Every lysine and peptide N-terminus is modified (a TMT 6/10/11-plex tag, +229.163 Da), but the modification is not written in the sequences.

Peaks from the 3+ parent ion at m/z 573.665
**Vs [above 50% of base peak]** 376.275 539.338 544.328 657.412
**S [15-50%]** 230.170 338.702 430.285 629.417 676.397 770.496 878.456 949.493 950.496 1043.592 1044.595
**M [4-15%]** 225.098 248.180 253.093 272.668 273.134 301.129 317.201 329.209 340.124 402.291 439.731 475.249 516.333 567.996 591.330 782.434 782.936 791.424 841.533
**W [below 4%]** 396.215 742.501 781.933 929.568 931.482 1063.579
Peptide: SINLIASDHYK
Estimated confidence: 99%
Theoretical neutral mass: 1717.9769 Da
Bonds covered: 10 of 10
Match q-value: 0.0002
Order taken from the database: none
Fragment annotation: 225.098 [internal-DH-CO]; 230.170 [whole tag]; 253.093 [internal-DH]; 273.134 [internal-HY-CO]; 301.129 [internal-HY]; 317.201 [b1+]; 338.702 [y3++]; 340.124 [internal-SDH]; 376.275 [y1+]; 396.215 [y4++]; 402.291 [a2+]; 430.285 [b2+]; 439.731 [y5++]; 475.249 [y6++]; 516.333 [a3+]; 539.338 [y2+]; 544.328 [b3+]; 629.417 [a4+]; 657.412 [b4+]; 676.397 [y3+]; 742.501 [a5+]; 770.496 [b5+]; 791.424 [y4+]; 841.533 [b6+]; 878.456 [y5+]; 931.482 [y6-H2O+]; 949.493 [y6+]; 950.496 [y6+ iso1]; 1043.592 [b8+]; 1044.595 [b8+ iso1]

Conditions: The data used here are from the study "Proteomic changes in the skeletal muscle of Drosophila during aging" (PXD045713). organism=Drosophila melanogaster. Sample conditions: run type: fraction series; strain: w1118; material: thorax (skeletal muscle), male; mixed conditions: age 1 week and 8 weeks; fraction: 1. Digestion: trypsin. Instrument: Orbitrap Fusion (fragmentation by HCD).